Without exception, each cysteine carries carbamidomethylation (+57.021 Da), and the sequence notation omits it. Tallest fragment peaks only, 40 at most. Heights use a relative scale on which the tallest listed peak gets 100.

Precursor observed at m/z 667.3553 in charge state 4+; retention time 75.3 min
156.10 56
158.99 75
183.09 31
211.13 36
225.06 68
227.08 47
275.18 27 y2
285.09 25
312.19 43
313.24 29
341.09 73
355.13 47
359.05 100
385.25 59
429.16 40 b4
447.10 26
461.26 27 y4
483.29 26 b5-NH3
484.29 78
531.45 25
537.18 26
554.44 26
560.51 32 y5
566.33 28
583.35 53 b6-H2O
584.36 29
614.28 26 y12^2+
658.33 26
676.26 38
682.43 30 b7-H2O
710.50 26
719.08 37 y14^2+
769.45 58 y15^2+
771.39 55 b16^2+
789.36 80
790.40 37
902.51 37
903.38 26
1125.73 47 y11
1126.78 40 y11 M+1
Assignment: QNGEATVISDGGTPLTPNGIALVADKK
Assignment confidence: 90%
Chemical formula: C114H192N32O41
Bond coverage: 8 of 26
Species: Fusarium oxysporum
Measured neutral mass: 2665.392 Da
Order not fixed by the main ion series: Q1-E4, A5-G12, P14-L15, P17-L22, A24-D25

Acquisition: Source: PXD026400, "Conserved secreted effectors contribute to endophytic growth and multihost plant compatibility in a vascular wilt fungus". Source species: Fusarium oxysporum f. sp. lycopersici 4287. Apoplastic fluid or culture filtrate concentrated on 3 kDa cutoff Amicon columns, separated by SDS-PAGE, gel pieces excised and in-gel trypsin digested; LC-MS/MS on LTQ Orbitrap Elite. Conditions of this sample: strain: 4287; extract: secreted proteins, 3 kDa cutoff concentrate, in-gel trypsin digest. Proteins were digested with trypsin. Data were collected on LTQ Orbitrap Elite. MS2 resolution: low (0.5 m/z tolerance).